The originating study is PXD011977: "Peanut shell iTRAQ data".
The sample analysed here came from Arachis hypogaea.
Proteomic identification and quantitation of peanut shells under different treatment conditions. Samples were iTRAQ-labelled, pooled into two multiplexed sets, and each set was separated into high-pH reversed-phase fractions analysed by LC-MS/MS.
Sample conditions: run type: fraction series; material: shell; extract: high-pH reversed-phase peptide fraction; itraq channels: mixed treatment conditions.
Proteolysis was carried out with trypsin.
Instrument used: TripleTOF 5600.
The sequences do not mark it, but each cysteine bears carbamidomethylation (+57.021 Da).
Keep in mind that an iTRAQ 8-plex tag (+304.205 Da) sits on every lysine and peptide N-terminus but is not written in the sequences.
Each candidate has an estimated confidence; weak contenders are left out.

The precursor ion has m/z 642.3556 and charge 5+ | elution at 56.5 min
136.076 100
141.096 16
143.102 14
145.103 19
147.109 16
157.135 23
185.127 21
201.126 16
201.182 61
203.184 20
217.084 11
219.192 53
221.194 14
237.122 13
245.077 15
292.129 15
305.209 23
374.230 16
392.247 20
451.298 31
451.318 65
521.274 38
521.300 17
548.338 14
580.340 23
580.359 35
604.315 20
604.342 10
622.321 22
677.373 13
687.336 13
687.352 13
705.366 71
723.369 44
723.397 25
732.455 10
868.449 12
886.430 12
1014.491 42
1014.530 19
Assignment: SETTYQIALAIKDEVEDLEK - very likely
Molecular formula: C121[13C]21H235N32[15N]3O47; Calculated mass: 3206.7690 Da; Mass error: -8.5 ppm; Share of listed intensity explained: 56%; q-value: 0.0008; Precursor neutral mass: 3206.742 Da; Order taken from the database: I7-L18
Fragment assignments: 136.08 = imm. Y | 705.37 = b4-H2O | 451.32 = y1 | 723.37 = b4 | 1014.49 = b6 | 521.27 = b2 | 580.36 = y2 | 305.21 = whole tag | 622.32 = b3 | 185.13 = int. IA | 392.25 = b1 | 604.32 = b3-H2O | 245.08 = int. DE | 292.13 = int. YQ | 677.37 = int. KDE | 886.43 = b5 | 868.45 = b5-H2O | 732.46 = int. AIKD